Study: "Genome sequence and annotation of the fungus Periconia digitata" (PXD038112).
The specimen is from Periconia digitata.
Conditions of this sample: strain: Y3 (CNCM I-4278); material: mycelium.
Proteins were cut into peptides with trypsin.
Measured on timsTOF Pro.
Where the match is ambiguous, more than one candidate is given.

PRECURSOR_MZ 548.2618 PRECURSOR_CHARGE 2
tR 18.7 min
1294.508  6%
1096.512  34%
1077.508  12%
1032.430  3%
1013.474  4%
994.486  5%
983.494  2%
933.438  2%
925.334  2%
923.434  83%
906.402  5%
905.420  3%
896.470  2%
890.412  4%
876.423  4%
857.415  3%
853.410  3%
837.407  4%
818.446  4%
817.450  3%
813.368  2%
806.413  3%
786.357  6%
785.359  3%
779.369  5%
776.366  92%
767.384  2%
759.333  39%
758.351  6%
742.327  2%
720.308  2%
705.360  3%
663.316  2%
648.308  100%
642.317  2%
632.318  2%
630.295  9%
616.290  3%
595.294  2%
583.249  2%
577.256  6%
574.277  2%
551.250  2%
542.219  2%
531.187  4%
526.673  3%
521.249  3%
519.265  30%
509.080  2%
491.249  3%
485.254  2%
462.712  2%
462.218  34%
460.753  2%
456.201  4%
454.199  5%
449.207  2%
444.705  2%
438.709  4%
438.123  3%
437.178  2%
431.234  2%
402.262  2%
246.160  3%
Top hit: TAFQELC[Carbamidomethyl]AR
Reliability: 0.99
Not ruled out: none in contention
Molecular formula: C46H74N14O15S | Monoisotopic mass: 1094.5179 Da | Precursor mass error: -8.1 ppm | Protein's organism: Periconia digitata
Peaks accounted for:
1294.508  6% unknown
1096.512  34% unknown
1077.508  12% unknown
1032.430  3% unknown
1013.474  4% unknown
994.486  5% unknown
983.494  2% unknown
933.438  2% unknown
925.334  2% unknown
923.434  83% y7
906.402  5% y7-NH3
905.420  3% y7-H2O
896.470  2% unknown
890.412  4% unknown
876.423  4% unknown
857.415  3% unknown
853.410  3% unknown
837.407  4% unknown
818.446  4% unknown
817.450  3% unknown
813.368  2% unknown
806.413  3% unknown
786.357  6% unknown
785.359  3% unknown
779.369  5% unknown
776.366  92% y6
767.384  2% unknown
759.333  39% y6-NH3
758.351  6% y6-H2O
742.327  2% unknown
720.308  2% unknown
705.360  3% unknown
663.316  2% unknown
648.308  100% y5
642.317  2% unknown
632.318  2% unknown
630.295  9% y5-H2O
616.290  3% unknown
595.294  2% unknown
583.249  2% unknown
577.256  6% b5
574.277  2% unknown
551.250  2% unknown
542.219  2% unknown
531.187  4% unknown
526.673  3% unknown
521.249  3% unknown
519.265  30% y4
509.080  2% unknown
491.249  3% unknown
485.254  2% unknown
462.712  2% unknown
462.218  34% y7(2+)
460.753  2% unknown
456.201  4% unknown
454.199  5% unknown
449.207  2% unknown
444.705  2% unknown
438.709  4% unknown
438.123  3% unknown
437.178  2% unknown
431.234  2% unknown
402.262  2% unknown
246.160  3% unknown